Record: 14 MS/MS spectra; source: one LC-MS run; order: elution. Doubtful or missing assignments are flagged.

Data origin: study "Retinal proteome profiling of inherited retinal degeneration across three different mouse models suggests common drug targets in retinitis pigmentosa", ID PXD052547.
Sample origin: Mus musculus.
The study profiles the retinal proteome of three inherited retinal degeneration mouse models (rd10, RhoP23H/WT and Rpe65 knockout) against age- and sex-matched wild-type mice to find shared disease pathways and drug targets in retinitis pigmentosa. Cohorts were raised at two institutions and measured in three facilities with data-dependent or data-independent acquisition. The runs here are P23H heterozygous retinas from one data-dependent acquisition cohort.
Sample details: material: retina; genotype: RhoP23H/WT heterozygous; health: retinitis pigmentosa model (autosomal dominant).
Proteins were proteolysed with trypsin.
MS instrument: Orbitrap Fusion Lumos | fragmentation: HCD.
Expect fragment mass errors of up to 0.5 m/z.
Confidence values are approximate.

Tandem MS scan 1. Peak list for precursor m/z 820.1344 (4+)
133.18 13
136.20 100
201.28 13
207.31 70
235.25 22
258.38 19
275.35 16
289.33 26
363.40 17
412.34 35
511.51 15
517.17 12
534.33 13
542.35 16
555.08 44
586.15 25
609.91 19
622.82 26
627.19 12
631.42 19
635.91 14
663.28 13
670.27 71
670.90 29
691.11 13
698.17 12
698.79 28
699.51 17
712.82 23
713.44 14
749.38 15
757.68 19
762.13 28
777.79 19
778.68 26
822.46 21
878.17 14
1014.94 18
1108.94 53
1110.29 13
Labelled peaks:
275.35: y2
412.34: y3
511.51: y4
1108.94: y10
555.08: y10++
878.17: y16++
235.25: b2
363.40: b3
762.13: b14++
258.38: y2-NH3
207.31: a2
136.20: Imm-Y
Match: AYQETSGHLESGYVISGTC[Carbamidomethyl]QPSEGNLVHQK with an M+1 precursor [50%]; else AYQ[Deamidated]ETSGHLESGYVISGTC[Carbamidomethyl]QPSEGNLVHQK [20%]; else other [30%]

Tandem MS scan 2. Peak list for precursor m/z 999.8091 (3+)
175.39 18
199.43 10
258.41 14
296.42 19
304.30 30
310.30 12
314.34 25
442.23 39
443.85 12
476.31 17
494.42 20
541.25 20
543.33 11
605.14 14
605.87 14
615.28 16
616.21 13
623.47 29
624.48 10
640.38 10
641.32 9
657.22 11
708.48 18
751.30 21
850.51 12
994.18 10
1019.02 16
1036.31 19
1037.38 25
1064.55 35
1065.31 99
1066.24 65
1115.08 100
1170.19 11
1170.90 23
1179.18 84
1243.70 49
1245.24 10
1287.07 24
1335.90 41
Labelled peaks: -
Match: not identified

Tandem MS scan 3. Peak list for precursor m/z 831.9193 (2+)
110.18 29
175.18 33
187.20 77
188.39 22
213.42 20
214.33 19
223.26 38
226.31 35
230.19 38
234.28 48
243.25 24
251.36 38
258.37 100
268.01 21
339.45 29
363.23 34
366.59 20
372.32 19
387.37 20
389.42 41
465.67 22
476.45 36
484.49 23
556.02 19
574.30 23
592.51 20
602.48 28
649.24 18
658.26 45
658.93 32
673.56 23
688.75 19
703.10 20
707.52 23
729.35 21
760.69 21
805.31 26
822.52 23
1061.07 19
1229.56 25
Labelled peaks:
234.28: y2
363.23: y3
476.45: y4
760.69: y7
703.10: y13++
258.37: b3
387.37: b4
602.48: b6
484.49: b5-NH3
230.19: a3
822.52: prec-H2O++
Match: SGLENTNVSANVLESK with an M+1 precursor [40%]; else SGLENTN[Deamidated]VSANVLESK [15%]; else other [45%]

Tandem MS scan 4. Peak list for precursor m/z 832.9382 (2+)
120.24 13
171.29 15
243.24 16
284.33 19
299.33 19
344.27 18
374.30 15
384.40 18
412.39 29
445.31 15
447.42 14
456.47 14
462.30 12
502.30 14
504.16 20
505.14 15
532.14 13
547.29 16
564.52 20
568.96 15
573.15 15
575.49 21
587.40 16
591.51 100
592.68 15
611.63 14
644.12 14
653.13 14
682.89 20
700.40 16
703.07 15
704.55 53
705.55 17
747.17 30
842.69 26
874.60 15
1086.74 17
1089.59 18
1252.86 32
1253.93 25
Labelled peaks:
447.42: y4
504.16: y5
591.51: y6
704.55: y7
874.60: y9
1089.59: y11
1252.86: y12
171.29: b2
284.33: b3
412.39: b4
575.49: b5
384.40: a4
592.68: y6 isotope
705.55: y7 isotope
1253.93: y12 isotope
Match: LGLQYSQGLISGSNAR with an M+1 precursor [85%]; else other [15%]
Elemental formula: C71H118N22O24
Matched intensity: 50%

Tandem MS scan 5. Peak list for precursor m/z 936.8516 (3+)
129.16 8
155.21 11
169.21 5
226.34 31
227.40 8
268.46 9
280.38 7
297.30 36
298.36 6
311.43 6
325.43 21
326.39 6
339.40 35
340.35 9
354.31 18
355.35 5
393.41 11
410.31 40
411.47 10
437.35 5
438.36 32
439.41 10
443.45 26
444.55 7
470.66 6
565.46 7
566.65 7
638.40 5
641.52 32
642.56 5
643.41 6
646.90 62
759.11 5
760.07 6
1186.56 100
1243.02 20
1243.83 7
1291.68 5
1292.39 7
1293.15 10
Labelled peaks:
443.45: y4
641.52: y6
646.90: y12++
1186.56: y22++
1243.02: y23++
1292.39: y24++
155.21: b2
226.34: b3
325.43: b4
438.36: b5
268.46: b6++
297.30: a4
439.41: b5 isotope
444.55: y4 isotope
642.56: y6 isotope
Match: GPAVLPEPLKPQAAFPQ[Deamidated]QPSLPTPAQK [40%]; else GPAVLPEPLKPQAAFPQQ[Deamidated]PSLPTPAQK [35%]; else other [25%]

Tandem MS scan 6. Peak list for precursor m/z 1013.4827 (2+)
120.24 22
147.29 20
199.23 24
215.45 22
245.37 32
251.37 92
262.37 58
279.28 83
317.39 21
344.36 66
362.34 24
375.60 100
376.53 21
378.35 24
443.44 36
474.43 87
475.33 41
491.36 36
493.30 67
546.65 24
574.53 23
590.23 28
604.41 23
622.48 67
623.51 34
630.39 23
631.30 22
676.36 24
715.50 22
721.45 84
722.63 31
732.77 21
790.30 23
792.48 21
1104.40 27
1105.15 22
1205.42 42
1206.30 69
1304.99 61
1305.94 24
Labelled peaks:
147.29: y1
262.37: y2
375.60: y3
474.43: y4
630.39: y6
790.30: y7
1104.40: y10
1205.42: y11
1304.99: y12
279.28: b2
378.35: b3
493.30: b4
622.48: b5
721.45: b6
604.41: b5-H2O
251.37: a2
792.48: a7
120.24: Imm-F
376.53: y3 isotope
623.51: b5 isotope
722.63: b6 isotope
1305.94: y12 isotope
Match: MFVDEVVTGQEC[Carbamidomethyl]GVVLDK with an M+1 precursor [75%]; else MFVDEVVTGQ[Deamidated]EC[Carbamidomethyl]GVVLDK [10%]

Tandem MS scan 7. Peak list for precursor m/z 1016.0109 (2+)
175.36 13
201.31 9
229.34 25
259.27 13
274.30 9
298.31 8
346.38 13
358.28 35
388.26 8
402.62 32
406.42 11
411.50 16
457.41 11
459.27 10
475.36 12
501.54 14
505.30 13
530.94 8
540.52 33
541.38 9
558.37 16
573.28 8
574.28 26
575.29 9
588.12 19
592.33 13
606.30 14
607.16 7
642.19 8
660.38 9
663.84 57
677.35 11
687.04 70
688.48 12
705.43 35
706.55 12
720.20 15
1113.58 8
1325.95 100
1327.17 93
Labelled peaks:
175.36: y1
274.30: y2
402.62: y3
501.54: y4
1113.58: y10
1325.95: y12
663.84: y12++
720.20: y13++
229.34: b2
358.28: b3
505.30: b4
592.33: b5
705.43: b6
574.28: b5-H2O
201.31: a2
575.29: b5-H2O isotope
706.55: b6 isotope
Match: VEEFSLPDALNEGQVQVR with an M+1 precursor [80%]; else VEEFSLPDALNEGQ[Deamidated]VQVR [5%]

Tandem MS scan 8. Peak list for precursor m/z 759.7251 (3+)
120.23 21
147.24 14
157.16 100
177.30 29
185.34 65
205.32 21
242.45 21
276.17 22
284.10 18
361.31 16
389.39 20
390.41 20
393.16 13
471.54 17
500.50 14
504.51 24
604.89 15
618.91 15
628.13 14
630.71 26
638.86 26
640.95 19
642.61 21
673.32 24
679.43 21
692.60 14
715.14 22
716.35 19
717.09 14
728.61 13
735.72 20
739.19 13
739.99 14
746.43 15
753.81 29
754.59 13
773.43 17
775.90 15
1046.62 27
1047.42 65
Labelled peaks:
147.24: y1
276.17: y2
504.51: y4
679.43: y17+++
1046.62: y18++
185.34: b2
242.45: b3
604.89: b11++
157.16: a2
389.39: y3 or b4
673.32: y11++ or y17-H2O+++
753.81: prec-H2O+++
120.23: Imm-F
Match: AIGFQSQLSEFQVSLHDLEK with an M+1 precursor [90%]
Elemental formula: C102H158N26O33
Matched intensity: 44%

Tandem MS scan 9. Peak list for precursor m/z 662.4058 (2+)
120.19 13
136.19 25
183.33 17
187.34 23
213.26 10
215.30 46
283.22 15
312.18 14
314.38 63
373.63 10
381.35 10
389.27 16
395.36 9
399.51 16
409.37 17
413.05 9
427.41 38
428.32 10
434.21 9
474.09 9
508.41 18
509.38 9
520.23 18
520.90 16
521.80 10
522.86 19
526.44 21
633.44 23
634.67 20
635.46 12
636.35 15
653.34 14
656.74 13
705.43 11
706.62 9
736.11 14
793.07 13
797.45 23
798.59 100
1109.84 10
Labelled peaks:
798.59: y7
1109.84: y10
215.30: b2
314.38: b3
427.41: b4
526.44: b5
409.37: b4-H2O
508.41: b5-H2O
187.34: a2
653.34: prec-H2O++
428.32: b4 isotope
Match: TLVLVPLLANN[Deamidated]R [20%]; else TLVLVPLLAN[Deamidated]NR [10%]; else other [70%]

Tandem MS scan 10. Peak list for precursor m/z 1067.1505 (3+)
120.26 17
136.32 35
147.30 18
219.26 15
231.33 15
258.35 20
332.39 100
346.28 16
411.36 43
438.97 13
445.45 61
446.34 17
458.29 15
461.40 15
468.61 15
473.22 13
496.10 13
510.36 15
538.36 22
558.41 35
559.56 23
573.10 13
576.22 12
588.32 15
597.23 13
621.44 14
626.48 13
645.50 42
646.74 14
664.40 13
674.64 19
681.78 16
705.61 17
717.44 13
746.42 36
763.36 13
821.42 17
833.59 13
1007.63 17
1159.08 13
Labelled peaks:
147.30: y1
332.39: y3
445.45: y4
558.41: y5
645.50: y6
746.42: y7
833.59: y8
1007.63: y10
219.26: b2
538.36: b5
621.44: b6-H2O
821.42: b8-H2O
510.36: a5
258.35: b3-H2O or y2-NH3
411.36: a4 or b8-H2O++
120.26: Imm-F
136.32: Imm-Y
446.34: y4 isotope
Match: FAGYVTSIAATELEDDDDDYSSSTSLLGQK with an M+1 precursor [75%]; else other [25%]

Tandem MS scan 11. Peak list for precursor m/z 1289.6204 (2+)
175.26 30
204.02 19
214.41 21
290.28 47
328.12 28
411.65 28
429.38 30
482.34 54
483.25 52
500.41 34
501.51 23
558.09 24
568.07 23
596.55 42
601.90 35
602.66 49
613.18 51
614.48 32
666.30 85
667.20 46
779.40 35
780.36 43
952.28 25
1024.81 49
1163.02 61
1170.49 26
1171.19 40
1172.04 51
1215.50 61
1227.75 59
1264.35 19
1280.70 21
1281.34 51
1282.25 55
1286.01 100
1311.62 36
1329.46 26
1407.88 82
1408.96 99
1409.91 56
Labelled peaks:
175.26: y1
290.28: y2
780.36: y6
1311.62: y11
1408.96: y12
214.41: b2
328.12: b3
429.38: b4
500.41: b5
613.18: b6
1170.49: b11
482.34: b5-H2O
1280.70: prec-H2O++
1409.91: y12 isotope
Match: NVNTALNTTQIPSSIEDIFN[Deamidated]DDR [80%]; else other [20%]

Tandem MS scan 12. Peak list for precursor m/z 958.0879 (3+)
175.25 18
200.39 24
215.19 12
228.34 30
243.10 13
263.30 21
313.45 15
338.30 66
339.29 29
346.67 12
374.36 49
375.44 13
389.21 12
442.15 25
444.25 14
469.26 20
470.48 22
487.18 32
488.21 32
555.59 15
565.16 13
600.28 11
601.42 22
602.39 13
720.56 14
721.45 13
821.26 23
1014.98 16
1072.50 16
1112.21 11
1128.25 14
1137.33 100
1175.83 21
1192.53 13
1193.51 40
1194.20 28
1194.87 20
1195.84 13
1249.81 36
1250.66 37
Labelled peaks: -
Match: unidentified

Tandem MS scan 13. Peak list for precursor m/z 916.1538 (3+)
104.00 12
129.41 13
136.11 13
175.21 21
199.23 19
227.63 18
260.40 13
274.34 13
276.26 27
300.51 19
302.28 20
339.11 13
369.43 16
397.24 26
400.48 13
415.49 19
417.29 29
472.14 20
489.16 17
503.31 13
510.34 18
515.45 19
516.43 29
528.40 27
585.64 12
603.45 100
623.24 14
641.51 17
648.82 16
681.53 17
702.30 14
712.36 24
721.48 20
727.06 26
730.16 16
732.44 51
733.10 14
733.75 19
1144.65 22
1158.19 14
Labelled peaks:
175.21: y1
417.29: y3
516.43: y4
603.45: y5
732.44: y6
1144.65: y10
528.40: b5
641.51: b6
702.30: b13++
397.24: b4-H2O
510.34: b5-H2O
302.28: b3 or y5++
136.11: Imm-Y
Match: EATLILAR[Deamidated]PDAYSSLGELLESVNQR [60%]; else EATLILARPDAYSSLGELLESVNQR with an M+1 precursor [30%]

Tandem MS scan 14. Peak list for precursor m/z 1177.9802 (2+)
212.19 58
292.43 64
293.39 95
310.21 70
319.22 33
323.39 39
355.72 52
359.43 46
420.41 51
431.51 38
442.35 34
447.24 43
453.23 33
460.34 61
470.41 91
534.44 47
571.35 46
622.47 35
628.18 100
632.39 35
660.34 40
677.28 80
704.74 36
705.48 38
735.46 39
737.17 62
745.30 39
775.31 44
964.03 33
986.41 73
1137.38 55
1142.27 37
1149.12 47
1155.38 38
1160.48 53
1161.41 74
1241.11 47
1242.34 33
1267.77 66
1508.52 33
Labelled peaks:
310.21: y2
470.41: y3
628.18: y5
775.31: y6
986.41: y8
705.48: b6
Match: VDSGC[Carbamidomethyl]WMLYEQPNFTGC[Carbamidomethyl]QY [90%]
Elemental formula: C103H143N25O33S3
Matched intensity: 20%